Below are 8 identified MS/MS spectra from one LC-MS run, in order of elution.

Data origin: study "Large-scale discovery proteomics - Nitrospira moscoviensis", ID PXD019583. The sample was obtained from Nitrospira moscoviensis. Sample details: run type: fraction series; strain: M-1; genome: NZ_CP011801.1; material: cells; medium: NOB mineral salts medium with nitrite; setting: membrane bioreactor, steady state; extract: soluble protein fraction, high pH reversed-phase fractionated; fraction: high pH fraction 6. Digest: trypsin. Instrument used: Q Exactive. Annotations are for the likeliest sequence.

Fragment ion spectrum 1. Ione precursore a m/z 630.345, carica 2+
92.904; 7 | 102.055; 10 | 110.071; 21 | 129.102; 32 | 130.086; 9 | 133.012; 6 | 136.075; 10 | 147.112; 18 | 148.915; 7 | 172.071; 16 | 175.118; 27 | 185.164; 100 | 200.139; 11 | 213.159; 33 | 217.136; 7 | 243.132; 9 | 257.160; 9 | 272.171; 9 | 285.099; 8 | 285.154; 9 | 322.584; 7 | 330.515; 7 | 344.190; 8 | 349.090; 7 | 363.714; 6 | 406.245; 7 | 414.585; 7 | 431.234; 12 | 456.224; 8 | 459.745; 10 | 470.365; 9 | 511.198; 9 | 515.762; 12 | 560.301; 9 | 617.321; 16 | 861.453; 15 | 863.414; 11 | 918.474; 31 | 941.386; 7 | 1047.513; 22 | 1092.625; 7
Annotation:
| m/z | ion |
|---|---|
| 147.112 | y1 |
| 406.245 | y3 |
| 861.453 | y8 |
| 431.234 | y8^2 |
| 918.474 | y9 |
| 459.745 | y9^2 |
| 1047.513 | y10 |
| 213.159 | b2 |
| 129.102 | y1-H2O |
| 130.086 | y1-NH3 |
| 515.762 | y10-NH3^2 |
| 185.164 | a2 |
| 243.132 | internal LE |
| 456.224 | internal PGMGL |
| 102.055 | immonium E |
Matches:
- VLEGPGMGLMKK [90%]
Chemical formula: C55H98N14O15S2
Matched intensity: 56%
Bonds covered: 5 of 11

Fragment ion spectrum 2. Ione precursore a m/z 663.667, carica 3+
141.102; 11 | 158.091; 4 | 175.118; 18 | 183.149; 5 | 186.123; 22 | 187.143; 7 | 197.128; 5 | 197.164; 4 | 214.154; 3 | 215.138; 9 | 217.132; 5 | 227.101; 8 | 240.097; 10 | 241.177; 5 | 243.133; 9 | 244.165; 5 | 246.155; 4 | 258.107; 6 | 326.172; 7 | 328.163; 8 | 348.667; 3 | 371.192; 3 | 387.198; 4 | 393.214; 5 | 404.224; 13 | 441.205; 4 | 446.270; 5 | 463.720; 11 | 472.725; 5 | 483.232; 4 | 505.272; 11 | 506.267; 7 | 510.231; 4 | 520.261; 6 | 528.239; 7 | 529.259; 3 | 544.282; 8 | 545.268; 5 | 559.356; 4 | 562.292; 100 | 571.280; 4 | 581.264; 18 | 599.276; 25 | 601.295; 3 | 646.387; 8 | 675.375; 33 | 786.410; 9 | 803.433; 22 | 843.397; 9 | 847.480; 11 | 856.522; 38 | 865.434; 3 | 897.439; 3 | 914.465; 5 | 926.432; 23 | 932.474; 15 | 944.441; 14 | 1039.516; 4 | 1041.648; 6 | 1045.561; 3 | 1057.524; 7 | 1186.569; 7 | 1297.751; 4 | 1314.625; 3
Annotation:
| m/z | ion |
|---|---|
| 175.118 | y1 |
| 246.155 | y2 |
| 404.224 | y4 |
| 505.272 | y5 |
| 562.292 | y6 |
| 675.375 | y7 |
| 803.433 | y8 |
| 932.474 | y9 |
| 1045.561 | y10 |
| 441.205 | b4 |
| 528.239 | b5 |
| 599.276 | b6 |
| 348.667 | b7^2 |
| 843.397 | b8 |
| 944.441 | b9 |
| 472.725 | b9^2 |
| 1057.524 | b10 |
| 1186.569 | b11 |
| 1314.625 | b12 |
| 158.091 | y1-NH3 |
| 387.198 | y4-NH3 |
| 544.282 | y6-H2O |
| 545.268 | y6-NH3 |
| 786.410 | y8-NH3 |
| 393.214 | y8-H2O^2 |
| 914.465 | y9-H2O |
| 510.231 | b5-H2O |
| 581.264 | b6-H2O |
| 926.432 | b9-H2O |
| 463.720 | b9-H2O^2 |
| 1039.516 | b10-H2O |
| 520.261 | b10-H2O^2 |
| 571.280 | a6 |
| 187.143 | internal TL-CO |
| 197.128 | internal TL-H2O |
| 215.138 | internal TL |
| 240.097 | internal EQ-H2O |
| 243.133 | internal LE |
| 258.107 | internal EQ |
| 371.192 | internal LEQ |
Matches:
- TTTHSAPFTLEQIGTGTAR [99%]
Chemical formula: C85H137N25O30
Matched intensity: 71%
Bonds covered: 14 of 18

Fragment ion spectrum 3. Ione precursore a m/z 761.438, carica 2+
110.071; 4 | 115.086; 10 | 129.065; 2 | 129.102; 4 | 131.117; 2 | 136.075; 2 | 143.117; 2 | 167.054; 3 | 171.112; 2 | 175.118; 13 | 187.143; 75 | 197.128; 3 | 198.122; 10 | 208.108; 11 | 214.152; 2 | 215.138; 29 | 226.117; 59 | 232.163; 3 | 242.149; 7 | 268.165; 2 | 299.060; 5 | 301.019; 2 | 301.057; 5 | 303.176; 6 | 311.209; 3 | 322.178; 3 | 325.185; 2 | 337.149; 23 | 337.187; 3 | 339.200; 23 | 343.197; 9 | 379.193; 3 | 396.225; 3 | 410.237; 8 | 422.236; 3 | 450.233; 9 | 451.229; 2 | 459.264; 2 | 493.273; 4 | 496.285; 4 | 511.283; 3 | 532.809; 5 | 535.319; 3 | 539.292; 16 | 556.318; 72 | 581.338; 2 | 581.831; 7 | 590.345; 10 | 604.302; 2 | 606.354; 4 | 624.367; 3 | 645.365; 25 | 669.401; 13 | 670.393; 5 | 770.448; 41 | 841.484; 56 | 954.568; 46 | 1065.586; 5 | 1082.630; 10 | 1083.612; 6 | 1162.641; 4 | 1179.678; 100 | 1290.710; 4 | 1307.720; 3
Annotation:
| m/z | ion |
|---|---|
| 175.118 | y1 |
| 303.176 | y2 |
| 459.264 | y4 |
| 556.318 | y5 |
| 669.401 | y6 |
| 770.448 | y7 |
| 841.484 | y8 |
| 954.568 | y9 |
| 1082.630 | y10 |
| 1179.678 | y11 |
| 590.345 | y11^2 |
| 215.138 | b2 |
| 343.197 | b3 |
| 539.292 | y5-NH3 |
| 532.809 | y10-H2O^2 |
| 581.338 | y11-H2O^2 |
| 581.831 | y11-NH3^2 |
| 1290.710 | y12-NH3 |
| 645.365 | y12-H2O^2 |
| 197.128 | b2-H2O |
| 325.185 | b3-H2O |
| 422.236 | b4-H2O |
| 187.143 | a2 |
| 198.122 | internal QP-CO |
| 214.152 | internal LQ-CO |
| 226.117 | internal QP |
| 242.149 | internal LQ |
| 268.165 | internal LPG |
| 339.200 | internal LQP |
| 410.237 | internal PQLA |
| 511.283 | internal PQLAT |
| 624.367 | internal PQLATL |
Matches:
- TLQPQLATLPGVQR [99%]
Chemical formula: C67H116N20O20
Matched intensity: 82%
Bonds covered: 11 of 13

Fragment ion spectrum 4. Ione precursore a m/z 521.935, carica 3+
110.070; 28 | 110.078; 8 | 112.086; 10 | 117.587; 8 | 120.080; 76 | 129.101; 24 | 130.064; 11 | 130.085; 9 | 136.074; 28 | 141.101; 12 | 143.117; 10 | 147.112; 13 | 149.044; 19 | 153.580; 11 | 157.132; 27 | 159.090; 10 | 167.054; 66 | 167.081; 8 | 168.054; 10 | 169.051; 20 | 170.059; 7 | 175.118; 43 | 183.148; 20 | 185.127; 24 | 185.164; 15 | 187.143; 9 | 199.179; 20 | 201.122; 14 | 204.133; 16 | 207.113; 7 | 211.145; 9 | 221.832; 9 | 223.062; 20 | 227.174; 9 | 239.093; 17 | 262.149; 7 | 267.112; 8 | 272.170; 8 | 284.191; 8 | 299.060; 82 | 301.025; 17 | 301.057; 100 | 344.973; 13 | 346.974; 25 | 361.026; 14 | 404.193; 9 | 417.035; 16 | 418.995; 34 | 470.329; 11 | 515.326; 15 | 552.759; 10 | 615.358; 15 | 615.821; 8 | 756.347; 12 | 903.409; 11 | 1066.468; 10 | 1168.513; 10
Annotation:
| m/z | ion |
|---|---|
| 175.118 | y1 |
| 756.347 | y5 |
| 903.409 | y6 |
| 1066.468 | y7 |
| 185.127 | b2 |
| 157.132 | a2 |
| 110.070 | immonium H |
| 112.086 | immonium R-NH3 |
| 120.080 | immonium F |
| 136.074 | immonium Y |
| 159.090 | immonium W |
Matches:
- IALVTYFHEEWR [90%]
Chemical formula: C75H106N18O19
Matched intensity: 26%
Bonds covered: 5 of 11

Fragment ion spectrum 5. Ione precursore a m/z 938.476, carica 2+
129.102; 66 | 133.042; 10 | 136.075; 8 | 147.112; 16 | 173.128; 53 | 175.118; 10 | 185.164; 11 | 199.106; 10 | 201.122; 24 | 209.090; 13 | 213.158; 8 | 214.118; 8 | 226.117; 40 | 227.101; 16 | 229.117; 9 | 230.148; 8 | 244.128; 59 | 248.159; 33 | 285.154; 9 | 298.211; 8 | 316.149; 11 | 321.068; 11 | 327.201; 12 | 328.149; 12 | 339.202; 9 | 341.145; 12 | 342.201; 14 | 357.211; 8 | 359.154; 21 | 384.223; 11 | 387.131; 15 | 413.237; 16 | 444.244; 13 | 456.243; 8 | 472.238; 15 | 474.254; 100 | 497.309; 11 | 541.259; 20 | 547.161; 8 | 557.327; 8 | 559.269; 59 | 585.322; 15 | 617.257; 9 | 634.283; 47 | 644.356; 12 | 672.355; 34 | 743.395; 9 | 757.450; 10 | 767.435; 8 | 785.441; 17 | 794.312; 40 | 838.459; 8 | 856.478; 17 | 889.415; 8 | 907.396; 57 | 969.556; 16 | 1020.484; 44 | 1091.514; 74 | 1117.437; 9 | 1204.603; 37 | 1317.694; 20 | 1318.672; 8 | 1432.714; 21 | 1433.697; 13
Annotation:
| m/z | ion |
|---|---|
| 147.112 | y1 |
| 248.159 | y2 |
| 474.254 | y4 |
| 634.283 | y5 |
| 794.312 | y6 |
| 907.396 | y7 |
| 1020.484 | y8 |
| 1091.514 | y9 |
| 1204.603 | y10 |
| 1317.694 | y11 |
| 1432.714 | y12 |
| 201.122 | b2 |
| 316.149 | b3 |
| 444.244 | b4 |
| 559.269 | b5 |
| 672.355 | b6 |
| 785.441 | b7 |
| 856.478 | b8 |
| 969.556 | b9 |
| 129.102 | y1-H2O |
| 230.148 | y2-H2O |
| 456.243 | y4-H2O |
| 617.257 | y5-NH3 |
| 541.259 | b5-H2O |
| 767.435 | b7-H2O |
| 838.459 | b8-H2O |
| 173.128 | a2 |
| 644.356 | a6 |
| 199.106 | internal PE-CO |
| 209.090 | internal PE-H2O |
| 227.101 | internal PE |
| 229.117 | internal ID |
| 244.128 | internal DK |
| 298.211 | internal LLA |
| 321.068 | internal C(cam)C(cam) |
| 328.149 | internal PET |
| 342.201 | internal DLL |
| 357.211 | internal IDK |
| 359.154 | internal DKD |
| 387.131 | internal C(cam)PE |
| 413.237 | internal DLLA |
| 472.238 | internal IDKD |
| 547.161 | internal C(cam)C(cam)PE |
| 133.042 | immonium C(cam) |
Matches:
- SIDKDLLAILC(cam)C(cam)PETK [99%]
Chemical formula: C80H138N20O27S2
Matched intensity: 83%
Bonds covered: 13 of 15

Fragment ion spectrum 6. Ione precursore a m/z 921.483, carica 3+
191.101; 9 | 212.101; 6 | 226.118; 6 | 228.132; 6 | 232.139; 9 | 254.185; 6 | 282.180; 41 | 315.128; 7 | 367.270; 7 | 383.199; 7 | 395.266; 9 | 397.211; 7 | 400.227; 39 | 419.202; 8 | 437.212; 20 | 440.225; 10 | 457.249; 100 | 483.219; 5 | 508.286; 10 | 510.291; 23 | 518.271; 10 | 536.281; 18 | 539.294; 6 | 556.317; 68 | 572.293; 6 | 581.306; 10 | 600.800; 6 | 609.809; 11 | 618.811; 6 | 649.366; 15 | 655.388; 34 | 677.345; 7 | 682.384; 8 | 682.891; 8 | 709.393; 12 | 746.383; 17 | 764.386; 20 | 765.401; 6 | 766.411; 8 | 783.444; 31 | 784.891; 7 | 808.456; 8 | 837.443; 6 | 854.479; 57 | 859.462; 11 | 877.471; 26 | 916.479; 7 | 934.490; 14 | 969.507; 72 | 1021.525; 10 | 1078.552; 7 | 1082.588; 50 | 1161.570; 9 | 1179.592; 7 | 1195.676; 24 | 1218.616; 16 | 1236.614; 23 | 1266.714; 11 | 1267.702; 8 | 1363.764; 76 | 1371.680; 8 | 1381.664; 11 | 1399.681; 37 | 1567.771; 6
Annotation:
| m/z | ion |
|---|---|
| 232.139 | y2 |
| 400.227 | y4 |
| 457.249 | y5 |
| 556.317 | y6 |
| 655.388 | y7 |
| 783.444 | y8 |
| 854.479 | y9 |
| 969.507 | y10 |
| 1082.588 | y11 |
| 1195.676 | y12 |
| 1266.714 | y13 |
| 1363.764 | y14 |
| 682.384 | y14^2 |
| 437.212 | b4 |
| 536.281 | b5 |
| 649.366 | b6 |
| 764.386 | b7 |
| 877.471 | b8 |
| 934.490 | b9 |
| 1021.525 | b10 |
| 1078.552 | b11 |
| 1179.592 | b12 |
| 1236.614 | b13 |
| 618.811 | b13^2 |
| 1399.681 | b14 |
| 1567.771 | b16 |
| 383.199 | y4-NH3 |
| 440.225 | y5-NH3 |
| 539.294 | y6-NH3 |
| 766.411 | y8-NH3 |
| 837.443 | y9-NH3 |
| 419.202 | b4-H2O |
| 518.271 | b5-H2O |
| 746.383 | b7-H2O |
| 859.462 | b8-H2O |
| 916.479 | b9-H2O |
| 1161.570 | b12-H2O |
| 1218.616 | b13-H2O |
| 609.809 | b13-H2O^2 |
| 1381.664 | b14-H2O |
| 508.286 | a5 |
| 1371.680 | a14 |
| 226.118 | internal GPA |
| 228.132 | internal QV |
| 282.180 | internal PAL |
| 315.128 | internal DAQ |
| 395.266 | internal PALL |
| 510.291 | internal PALLD |
| 682.891 | y14^2 13C |
Matches:
- EGLHVLDLGSGTGYPALLDAQVVGPAGR [99%]
Chemical formula: C122H196N34O39
Matched intensity: 91%
Bonds covered: 22 of 27

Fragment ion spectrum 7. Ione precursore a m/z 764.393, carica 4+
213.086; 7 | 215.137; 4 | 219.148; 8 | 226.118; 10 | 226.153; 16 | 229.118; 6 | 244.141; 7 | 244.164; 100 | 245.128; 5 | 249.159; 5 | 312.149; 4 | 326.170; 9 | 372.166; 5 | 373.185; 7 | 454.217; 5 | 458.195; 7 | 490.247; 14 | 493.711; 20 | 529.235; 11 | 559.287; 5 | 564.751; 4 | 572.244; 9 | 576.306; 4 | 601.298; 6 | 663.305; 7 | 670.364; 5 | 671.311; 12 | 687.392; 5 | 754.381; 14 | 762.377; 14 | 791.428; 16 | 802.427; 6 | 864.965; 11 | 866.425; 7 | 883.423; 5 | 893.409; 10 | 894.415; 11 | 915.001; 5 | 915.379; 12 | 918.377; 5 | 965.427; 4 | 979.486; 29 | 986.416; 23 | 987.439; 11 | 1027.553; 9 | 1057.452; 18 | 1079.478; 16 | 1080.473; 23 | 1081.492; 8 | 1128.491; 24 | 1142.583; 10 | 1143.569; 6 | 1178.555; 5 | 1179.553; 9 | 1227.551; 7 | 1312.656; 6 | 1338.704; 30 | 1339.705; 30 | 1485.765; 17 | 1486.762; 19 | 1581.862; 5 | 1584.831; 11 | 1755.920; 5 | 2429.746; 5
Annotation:
| m/z | ion |
|---|---|
| 244.164 | y2 |
| 1581.862 | y14 |
| 791.428 | y14^2 |
| 864.965 | y15^2 |
| 372.166 | b3 |
| 572.244 | b5 |
| 671.311 | b6 |
| 915.379 | b8 |
| 458.195 | b8^2 |
| 986.416 | b9 |
| 493.711 | b9^2 |
| 1057.452 | b10 |
| 529.235 | b10^2 |
| 1128.491 | b11 |
| 564.751 | b11^2 |
| 1227.551 | b12 |
| 226.153 | y2-H2O |
| 213.086 | internal DP |
| 229.118 | internal EV |
| 245.128 | internal FP |
Matches:
- YAHAEVEDAAAVVFPVDDVFRPLIADPK [90%]
Chemical formula: C141H212N34O42
Matched intensity: 42%
Bonds covered: 11 of 27

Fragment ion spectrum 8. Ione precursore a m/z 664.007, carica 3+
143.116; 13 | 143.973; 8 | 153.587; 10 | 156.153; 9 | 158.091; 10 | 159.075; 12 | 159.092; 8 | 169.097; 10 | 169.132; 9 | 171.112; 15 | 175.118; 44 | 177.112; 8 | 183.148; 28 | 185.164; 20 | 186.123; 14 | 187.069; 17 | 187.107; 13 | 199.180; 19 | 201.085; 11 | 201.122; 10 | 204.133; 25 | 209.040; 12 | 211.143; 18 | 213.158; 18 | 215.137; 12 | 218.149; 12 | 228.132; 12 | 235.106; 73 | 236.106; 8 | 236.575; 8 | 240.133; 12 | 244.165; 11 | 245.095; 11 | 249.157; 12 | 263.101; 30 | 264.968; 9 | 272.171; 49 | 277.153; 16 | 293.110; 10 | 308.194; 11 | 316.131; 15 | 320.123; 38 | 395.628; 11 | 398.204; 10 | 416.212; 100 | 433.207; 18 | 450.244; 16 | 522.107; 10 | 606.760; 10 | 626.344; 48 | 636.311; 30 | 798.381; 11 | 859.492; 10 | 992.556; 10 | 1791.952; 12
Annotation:
| m/z | ion |
|---|---|
| 204.133 | y2 |
| 416.212 | y4 |
| 626.344 | y6 |
| 263.101 | b2 |
| 320.123 | b3 |
| 433.207 | b4 |
| 186.123 | y2-H2O |
| 187.107 | y2-NH3 |
| 398.204 | y4-H2O |
| 235.106 | a2 |
| 308.194 | internal PLP |
Matches:
- DFGLLLYELNGEPLPDGK [90%]
Chemical formula: C92H140N20O29
Matched intensity: 38%
Bonds covered: 6 of 17